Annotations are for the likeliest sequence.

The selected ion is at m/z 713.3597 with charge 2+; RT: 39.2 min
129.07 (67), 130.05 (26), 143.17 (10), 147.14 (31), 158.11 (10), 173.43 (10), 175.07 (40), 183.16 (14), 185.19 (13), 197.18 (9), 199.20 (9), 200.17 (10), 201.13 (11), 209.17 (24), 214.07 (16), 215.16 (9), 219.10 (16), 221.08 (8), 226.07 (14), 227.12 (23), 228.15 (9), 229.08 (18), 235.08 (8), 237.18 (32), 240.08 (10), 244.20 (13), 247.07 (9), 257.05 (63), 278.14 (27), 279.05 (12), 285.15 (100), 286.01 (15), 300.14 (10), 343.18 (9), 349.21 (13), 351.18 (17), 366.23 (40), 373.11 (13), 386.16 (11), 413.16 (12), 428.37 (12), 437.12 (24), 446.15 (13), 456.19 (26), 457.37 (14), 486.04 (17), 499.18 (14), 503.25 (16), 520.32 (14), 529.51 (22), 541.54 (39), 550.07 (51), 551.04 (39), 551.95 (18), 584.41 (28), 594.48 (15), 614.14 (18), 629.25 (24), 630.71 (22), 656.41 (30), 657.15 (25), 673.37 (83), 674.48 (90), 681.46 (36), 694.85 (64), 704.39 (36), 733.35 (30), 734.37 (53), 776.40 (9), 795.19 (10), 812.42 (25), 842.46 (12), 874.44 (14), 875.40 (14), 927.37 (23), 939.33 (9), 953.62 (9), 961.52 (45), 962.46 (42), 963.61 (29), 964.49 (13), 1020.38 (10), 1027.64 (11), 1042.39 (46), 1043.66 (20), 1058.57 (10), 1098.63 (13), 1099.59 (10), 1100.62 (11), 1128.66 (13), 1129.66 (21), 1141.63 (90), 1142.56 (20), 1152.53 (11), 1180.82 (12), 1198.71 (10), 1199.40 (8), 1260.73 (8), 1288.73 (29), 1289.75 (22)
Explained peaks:
175.07  y1
584.41  y6
812.42  y8
1042.39  y10
1141.63  y11
1288.73  y12
285.15  b2
499.18  b4
614.14  b5
842.46  b7
158.11  y1-NH3
366.23  b3-H2O
257.05  a2
704.39  precursor-H2O²⁺
1142.56  y11+i
1289.75  y12+i
Candidates:
- HFVDDVEPVAAAR | 99%
Modifications: none
Molecular formula: C63H96N18O20
Error: +0.0 ppm
Bond coverage: 7 of 12
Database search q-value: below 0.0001
From protein: Uricase (MSMEI_1258, I7G578)
Species: Mycolicibacterium smegmatis
Observed mass: 1424.705 Da

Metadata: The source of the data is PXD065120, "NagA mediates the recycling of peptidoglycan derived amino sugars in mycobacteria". organism=Mycolicibacterium smegmatis. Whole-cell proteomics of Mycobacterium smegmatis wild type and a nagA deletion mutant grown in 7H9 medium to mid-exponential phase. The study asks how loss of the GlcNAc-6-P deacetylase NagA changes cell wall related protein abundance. Sample details: material: whole cells; medium: Middlebrook 7H9; time: mid-exponential phase (OD600 0.8); genotype: nagA deletion mutant. Protein digestion was performed with trypsin. Instrument = Orbitrap Fusion. Fragment masses are of low resolution, good to about 0.5 m/z.